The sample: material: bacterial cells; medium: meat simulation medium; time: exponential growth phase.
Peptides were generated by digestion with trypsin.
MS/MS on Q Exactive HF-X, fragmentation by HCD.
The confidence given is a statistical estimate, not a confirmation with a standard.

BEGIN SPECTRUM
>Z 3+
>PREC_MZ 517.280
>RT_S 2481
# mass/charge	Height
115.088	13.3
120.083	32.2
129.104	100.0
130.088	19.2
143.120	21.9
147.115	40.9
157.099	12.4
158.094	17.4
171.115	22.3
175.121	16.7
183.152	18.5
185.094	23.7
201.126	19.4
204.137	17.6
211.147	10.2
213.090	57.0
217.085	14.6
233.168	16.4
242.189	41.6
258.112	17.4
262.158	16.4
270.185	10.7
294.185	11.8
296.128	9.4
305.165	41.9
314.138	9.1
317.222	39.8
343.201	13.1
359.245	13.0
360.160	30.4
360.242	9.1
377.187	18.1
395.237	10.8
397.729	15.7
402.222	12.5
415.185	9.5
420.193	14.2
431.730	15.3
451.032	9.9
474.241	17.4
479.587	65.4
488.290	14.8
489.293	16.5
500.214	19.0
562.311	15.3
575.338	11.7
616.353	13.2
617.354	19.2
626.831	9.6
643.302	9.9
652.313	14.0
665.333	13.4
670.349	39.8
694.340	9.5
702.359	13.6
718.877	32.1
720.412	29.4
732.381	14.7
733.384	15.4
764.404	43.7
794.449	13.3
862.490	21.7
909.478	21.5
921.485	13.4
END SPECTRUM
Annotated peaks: y1 = 147.115; y2 = 294.185; y3 = 395.237; y7 = 794.449; y7++ = 397.729; y8 = 909.478; y10++ = 562.311; y11++ = 626.831; y12++ = 670.349; y13++ = 718.877; y13+++ = 479.587; b2 = 211.147; b13++ = 702.359; y1-H2O = 129.104; y1-NH3 = 130.088; a2 = 183.152; a3 = 270.185; internal-PSE-H2O = 296.128; internal-PSE = 314.138; internal-DKV = 343.201; internal-PSET = 415.185; internal-PSETLD = 643.302; immonium F = 120.083
Ranked matches:
1) IPSETLDGDKVTFK - 0.50
2) LPSETLDGDKVTFK - 0.50
The I/L forms fit the peaks equally well.